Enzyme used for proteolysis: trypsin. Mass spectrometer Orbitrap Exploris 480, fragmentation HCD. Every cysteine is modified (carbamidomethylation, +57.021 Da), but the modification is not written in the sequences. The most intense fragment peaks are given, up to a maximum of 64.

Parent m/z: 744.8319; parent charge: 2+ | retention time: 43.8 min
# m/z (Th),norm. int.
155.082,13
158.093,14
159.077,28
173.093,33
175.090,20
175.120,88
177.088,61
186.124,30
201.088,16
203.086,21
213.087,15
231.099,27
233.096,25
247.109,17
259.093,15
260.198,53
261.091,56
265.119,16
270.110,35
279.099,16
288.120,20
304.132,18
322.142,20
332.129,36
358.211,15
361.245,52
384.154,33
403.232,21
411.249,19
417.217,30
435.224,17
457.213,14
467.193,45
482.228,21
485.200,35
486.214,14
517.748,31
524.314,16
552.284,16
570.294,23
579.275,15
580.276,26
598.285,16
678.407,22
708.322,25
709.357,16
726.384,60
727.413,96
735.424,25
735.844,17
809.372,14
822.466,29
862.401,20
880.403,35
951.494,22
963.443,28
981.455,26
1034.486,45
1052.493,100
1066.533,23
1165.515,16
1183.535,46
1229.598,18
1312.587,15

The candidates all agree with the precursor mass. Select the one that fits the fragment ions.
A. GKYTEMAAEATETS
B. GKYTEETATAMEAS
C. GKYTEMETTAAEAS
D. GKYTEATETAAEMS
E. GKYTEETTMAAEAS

Answer: B

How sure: 0.99
Assignments: 159.08 y2-18 | 177.09 y2 | 186.12 b2 | 288.12 y3-18 | 304.13 internal-TAM | 332.13 internal-AME | 482.23 b9-18^2 | 517.75 b10-18^2 | 579.28 b5 | 708.32 b6 | 809.37 b7 | 862.40 b8-18 | 880.40 b8 | 963.44 b9-18 | 981.46 b9 | 1034.49 b10-18 | 1052.49 b10 | 1165.52 b11-18 | 1183.54 b11 | 1312.59 b12